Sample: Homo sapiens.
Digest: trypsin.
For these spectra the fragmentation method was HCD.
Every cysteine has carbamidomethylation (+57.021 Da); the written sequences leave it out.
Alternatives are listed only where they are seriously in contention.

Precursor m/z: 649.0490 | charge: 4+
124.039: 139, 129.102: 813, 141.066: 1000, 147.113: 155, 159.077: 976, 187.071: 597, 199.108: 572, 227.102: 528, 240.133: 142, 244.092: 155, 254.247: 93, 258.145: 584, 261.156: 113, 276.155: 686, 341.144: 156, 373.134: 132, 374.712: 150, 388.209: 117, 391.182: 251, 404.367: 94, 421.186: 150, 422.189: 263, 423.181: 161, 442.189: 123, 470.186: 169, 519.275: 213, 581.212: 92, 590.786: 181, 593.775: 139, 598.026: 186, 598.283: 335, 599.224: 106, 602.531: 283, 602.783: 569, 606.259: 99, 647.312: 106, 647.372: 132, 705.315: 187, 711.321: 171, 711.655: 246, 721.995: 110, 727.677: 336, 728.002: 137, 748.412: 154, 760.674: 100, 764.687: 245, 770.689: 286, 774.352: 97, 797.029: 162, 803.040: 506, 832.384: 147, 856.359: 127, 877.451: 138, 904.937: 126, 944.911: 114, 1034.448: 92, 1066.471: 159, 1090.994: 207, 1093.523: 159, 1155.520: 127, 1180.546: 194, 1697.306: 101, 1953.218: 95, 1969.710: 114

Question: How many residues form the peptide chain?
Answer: 22 amino acid residues.

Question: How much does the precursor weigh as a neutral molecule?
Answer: A neutral mass of 2592.167 Da follows from (m/z − 1.00728) × 4.

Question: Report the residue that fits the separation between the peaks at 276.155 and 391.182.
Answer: They sit 115.027 apart, and that matches aspartate (D) (residue mass 115.027).

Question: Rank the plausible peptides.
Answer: GEPENEEKEENKSSEETKKDEK - 0.99

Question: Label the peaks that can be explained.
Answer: y1-18 129.10 | y1 147.11 | a2 159.08 | b2 187.07 | internal EP-28 199.11 | internal EP 227.10 | internal EN 244.09 | y2-18 258.15 | y2 276.16 | internal PEN 341.14 | internal ENE 373.13 | y6^2 374.71 | y3 391.18 | internal EPEN 470.19 | y4 519.28 | y10^2 590.79 | internal PENEE 599.22 | y20^4 602.53 | y20^4 isotope 602.78 | y5 647.37 | y18^3 727.68 | y6 748.41 | y19^3 770.69 | y20^3 803.04 | y14-17^2 832.38 | y7 877.45 | y15^2 904.94 | y18^2 1090.99 | y9 1093.52 | y19^2 1155.52 | y10 1180.55